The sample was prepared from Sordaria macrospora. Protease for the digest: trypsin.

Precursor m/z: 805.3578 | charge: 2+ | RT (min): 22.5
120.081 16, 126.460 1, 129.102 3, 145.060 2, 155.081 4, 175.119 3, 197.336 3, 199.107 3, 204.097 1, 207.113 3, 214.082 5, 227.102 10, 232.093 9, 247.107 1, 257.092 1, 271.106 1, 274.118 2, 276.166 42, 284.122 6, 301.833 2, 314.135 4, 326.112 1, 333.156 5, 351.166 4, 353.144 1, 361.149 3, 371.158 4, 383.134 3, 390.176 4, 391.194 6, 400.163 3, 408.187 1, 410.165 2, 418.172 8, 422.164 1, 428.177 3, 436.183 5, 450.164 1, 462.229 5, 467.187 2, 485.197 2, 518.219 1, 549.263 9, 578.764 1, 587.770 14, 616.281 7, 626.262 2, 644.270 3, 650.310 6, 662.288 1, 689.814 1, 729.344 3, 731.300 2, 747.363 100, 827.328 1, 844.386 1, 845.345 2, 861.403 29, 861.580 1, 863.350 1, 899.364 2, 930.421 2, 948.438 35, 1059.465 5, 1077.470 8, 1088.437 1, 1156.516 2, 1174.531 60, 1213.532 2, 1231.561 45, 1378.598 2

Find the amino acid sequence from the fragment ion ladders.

The uncharged mass of the precursor at m/z 805.3578 (2+) is 1608.701 Da.

y ions: C-terminus first, starting mass water plus a proton (19.018):
y1 175.119: +156.101 = R
y2 276.166: +101.047 = T
y3 391.194: +115.028 = D
y4 462.229: +71.035 = A
y5 549.263: +87.034 = S
y6 650.310: +101.047 = T
y7 747.363: +97.053 = P
y8 861.403: +114.040 = N
y9 948.438: +87.035 = S
y10 1077.470: +129.032 = E
y11 1174.531: +97.061 = P
y12 1231.561: +57.030 = G
End of the y ladder to MH+: 378.15 = an open gap

b ladder from the N-terminus, baseline proton = 1.007:
b2 145.060: +144.053 = possibly G + S (order not shown)
b3 232.093: +87.033 = S
b5 436.183: +204.090 = possibly F + G (order not shown)
b? 863.350: +427.167 = an open gap

Given the precursor mass, the b ion at 232.093 and the y ion at 1231.561 break bonds that are 147.06 apart: F

From these steps alone: [144.053 Da]SFGPESNPTSADTR.

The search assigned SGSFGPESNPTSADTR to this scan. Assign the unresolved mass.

SG weighs 144.053, for the gap of 144.053.
Calculated mass 1608.702 Da; observed 1608.701 Da.

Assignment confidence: confident
Ion assignments: 120.081 [immonium F], 145.060 [b(2)], 155.081 [int(GP)], 175.119 [y(1)], 199.107 [int(PT)], 204.097 [a(3)], 214.082 [b(3)-H2O], 227.102 [int(PE)], 232.093 [b(3)], 276.166 [y(2)], 284.122 [int(GPE)], 314.135 [int(PES)], 361.149 [b(4)-H2O], 371.158 [int(GPES)], 391.194 [y(3)], 408.187 [a(5)], 418.172 [b(5)-H2O], 428.177 [int(PESN)], 436.183 [b(5)], 462.229 [y(4)], 549.263 [y(5)], 578.764 [y(11)-H2O^2], 587.770 [y(11)^2], 616.281 [y(12)^2], 644.270 [b(7)-H2O], 650.310 [y(6)], 689.814 [y(13)^2], 729.344 [y(7)-H2O], 731.300 [b(8)-H2O], 747.363 [y(7)], 844.386 [y(8)-NH3], 845.345 [b(9)-H2O], 861.403 [y(8)], 863.350 [b(9)], 930.421 [y(9)-H2O], 948.438 [y(9)], 1059.465 [y(10)-H2O], 1077.470 [y(10)], 1156.516 [y(11)-H2O], 1174.531 [y(11)], 1213.532 [y(12)-H2O], 1231.561 [y(12)]